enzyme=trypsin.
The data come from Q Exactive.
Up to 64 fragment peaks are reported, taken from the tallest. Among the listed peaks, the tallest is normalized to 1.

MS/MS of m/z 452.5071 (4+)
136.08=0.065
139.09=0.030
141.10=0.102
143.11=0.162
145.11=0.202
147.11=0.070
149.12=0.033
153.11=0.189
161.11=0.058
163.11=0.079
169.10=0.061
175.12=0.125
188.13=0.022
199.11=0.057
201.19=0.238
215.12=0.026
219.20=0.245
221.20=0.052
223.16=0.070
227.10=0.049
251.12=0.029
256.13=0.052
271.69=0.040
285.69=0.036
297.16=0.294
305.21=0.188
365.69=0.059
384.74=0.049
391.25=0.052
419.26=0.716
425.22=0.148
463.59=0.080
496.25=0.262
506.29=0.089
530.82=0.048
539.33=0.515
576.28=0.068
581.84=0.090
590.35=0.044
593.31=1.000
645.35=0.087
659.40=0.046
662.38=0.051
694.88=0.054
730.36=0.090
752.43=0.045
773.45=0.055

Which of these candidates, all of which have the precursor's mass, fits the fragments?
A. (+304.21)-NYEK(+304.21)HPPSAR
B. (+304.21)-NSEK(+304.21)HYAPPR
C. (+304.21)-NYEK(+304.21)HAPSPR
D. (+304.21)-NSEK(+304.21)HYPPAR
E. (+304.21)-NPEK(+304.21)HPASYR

Option E. The number of matched b and y ions is 4 for A, 5 for B, 4 for C, 5 for D and 13 for E.

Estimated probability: 99%
Matched peaks:
immonium Y	136.08
PA-CO internal	141.10
PA internal	169.10
y1	175.12
PE-CO internal	199.11
PE internal	227.10
PAS internal	256.13
y5^2	297.16
intact tag	305.21
y6^2	365.69
b1	419.26
y3	425.22
y9^3	463.59
y4	496.25
b4-NH3^2	530.82
b4^2	539.33
y5-NH3	576.28
y7^2	581.84
y5	593.31
b3	645.35
PEK(+304.21) internal	659.40
y9^2	694.88
y6	730.36